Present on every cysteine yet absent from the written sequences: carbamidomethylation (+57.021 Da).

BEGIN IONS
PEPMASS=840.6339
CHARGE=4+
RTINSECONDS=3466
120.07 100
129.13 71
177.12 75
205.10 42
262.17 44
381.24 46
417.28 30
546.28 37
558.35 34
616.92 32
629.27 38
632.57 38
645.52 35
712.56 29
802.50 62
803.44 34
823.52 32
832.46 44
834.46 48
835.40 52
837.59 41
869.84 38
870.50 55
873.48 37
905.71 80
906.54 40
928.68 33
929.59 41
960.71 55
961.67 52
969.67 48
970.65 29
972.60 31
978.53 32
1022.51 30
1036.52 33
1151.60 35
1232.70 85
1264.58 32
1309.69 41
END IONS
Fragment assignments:
mz,ion
417.28,y3 +NRK
546.28,y4 +E
645.52,y5 +V
1036.52,y8 +DM(+15.99)E
1151.60,y9 +D
1264.58,y10 +L
834.46,y13++ +CNE
869.84,y14++ +A
905.71,y15++ +A
969.67,y16++ +Q
205.10,b2 +GF
262.17,b3 +G
1309.69,b12
129.13,y1-H2O
177.12,a2
120.07,imm(F)
Candidates:
1. GFGFVSLKNEDDIQAACNELDDM(+15.99)EVENRK	90%
Molecular formula: C140H219N39O53S2 | Precursor mass error: -0.5 ppm | Bond coverage: 13 of 28 | Order taken from the database: G1-F2, F4-D12, C17-E19, D22-E24, N27-K29

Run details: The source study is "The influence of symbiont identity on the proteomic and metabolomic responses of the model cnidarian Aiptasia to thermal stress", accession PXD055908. The material is from Exaiptasia diaphana. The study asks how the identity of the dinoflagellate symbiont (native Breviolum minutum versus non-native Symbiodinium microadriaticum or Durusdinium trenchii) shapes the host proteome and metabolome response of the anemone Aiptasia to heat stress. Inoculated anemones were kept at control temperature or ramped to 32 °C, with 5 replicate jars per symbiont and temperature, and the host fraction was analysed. Sample conditions: material: host tissue fraction (symbionts removed). Proteins were cut into peptides with trypsin. Measured on Orbitrap Fusion Lumos (HCD). Low-resolution MS/MS; allow 0.5 m/z on fragment masses.